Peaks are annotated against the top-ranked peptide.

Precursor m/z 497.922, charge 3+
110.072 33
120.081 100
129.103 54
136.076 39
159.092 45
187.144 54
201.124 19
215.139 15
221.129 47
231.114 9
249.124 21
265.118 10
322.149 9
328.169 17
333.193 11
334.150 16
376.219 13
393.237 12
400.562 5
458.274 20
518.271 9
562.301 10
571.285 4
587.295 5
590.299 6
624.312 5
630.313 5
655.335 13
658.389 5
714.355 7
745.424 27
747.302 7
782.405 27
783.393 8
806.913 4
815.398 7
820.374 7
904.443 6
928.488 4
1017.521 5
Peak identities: 376.22 (y4), 562.30 (y5 +W), 393.24 (b3 +VRH), 655.34 (b5 +FD), 328.17 (b5²⁺), 783.39 (b6 +Q), 129.10 (y1-H2O), 201.12 (y2-NH3), 110.07 (immonium H), 120.08 (immonium F), 159.09 (immonium W)
Proposed peptide: VRHFDQFWSAAK - 0.90
Chemical formula: C70H98N20O17
Theoretical neutral mass: 1490.7419 Da
Order not fixed by the main ion series: V1-H3, F4-D5, S9-K12

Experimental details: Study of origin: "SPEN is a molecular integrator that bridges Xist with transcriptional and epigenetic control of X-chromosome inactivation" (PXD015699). This sample is of Mus musculus origin. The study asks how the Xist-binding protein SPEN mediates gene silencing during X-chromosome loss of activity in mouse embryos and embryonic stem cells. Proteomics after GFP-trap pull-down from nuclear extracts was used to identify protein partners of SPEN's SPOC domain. Conditions of this sample: material: nuclear extract; extract: GFP-trap immunoprecipitate. enzyme=trypsin. Spectra were recorded on Q Exactive HF-X using HCD fragmentation.